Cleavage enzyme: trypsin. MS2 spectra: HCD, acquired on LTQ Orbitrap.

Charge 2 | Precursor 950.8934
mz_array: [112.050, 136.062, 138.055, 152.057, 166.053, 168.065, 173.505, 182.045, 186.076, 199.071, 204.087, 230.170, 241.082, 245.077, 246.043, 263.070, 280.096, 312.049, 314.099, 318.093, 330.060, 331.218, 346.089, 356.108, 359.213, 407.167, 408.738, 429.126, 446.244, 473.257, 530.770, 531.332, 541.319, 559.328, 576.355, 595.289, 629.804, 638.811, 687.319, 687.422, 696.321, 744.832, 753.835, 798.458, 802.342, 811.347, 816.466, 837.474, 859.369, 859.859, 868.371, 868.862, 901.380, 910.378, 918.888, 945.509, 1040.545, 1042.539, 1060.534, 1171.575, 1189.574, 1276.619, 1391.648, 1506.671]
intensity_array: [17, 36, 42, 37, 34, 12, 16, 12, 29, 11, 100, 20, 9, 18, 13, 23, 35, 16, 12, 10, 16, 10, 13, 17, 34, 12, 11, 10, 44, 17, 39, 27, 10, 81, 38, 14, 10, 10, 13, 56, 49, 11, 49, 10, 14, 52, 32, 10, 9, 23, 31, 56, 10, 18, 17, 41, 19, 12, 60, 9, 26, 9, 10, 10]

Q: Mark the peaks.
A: 166.053 [y1] | 280.096 [y2] | 687.422 [b4] | 816.466 [b5] | 945.509 [b6] | 1060.534 [b7] | 530.770 [b7^2+] | 1189.574 [b8] | 595.289 [b8^2+] | 1276.619 [b9] | 638.811 [b9^2+] | 1391.648 [b10] | 696.321 [b10^2+] | 1506.671 [b11] | 753.835 [b11^2+] | 811.347 [b12^2+] | 868.371 [b13^2+] | 263.070 [y2-17] | 199.071 [b2-18] | 798.458 [b5-18] | 1171.575 [b8-18] | 629.804 [b9-18^2+] | 687.319 [b10-18^2+] | 744.832 [b11-18^2+] | 802.342 [b12-18^2+] | 859.369 [b13-18^2+] | 859.859 [b13-17^2+] | 918.888 [parent-64^2+] | 245.077 [internal-ED] | 318.093 [internal-SDD] | 346.089 [internal-DDD] | 230.170 [whole tag]

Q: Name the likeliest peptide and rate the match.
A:
1) ESLK[+229.1629]EEDESDDDNM[+15.9949]	high, 99%

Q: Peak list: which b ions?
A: b4, b5, b6, b7, b8, b9, b10, b11, b12 and b13.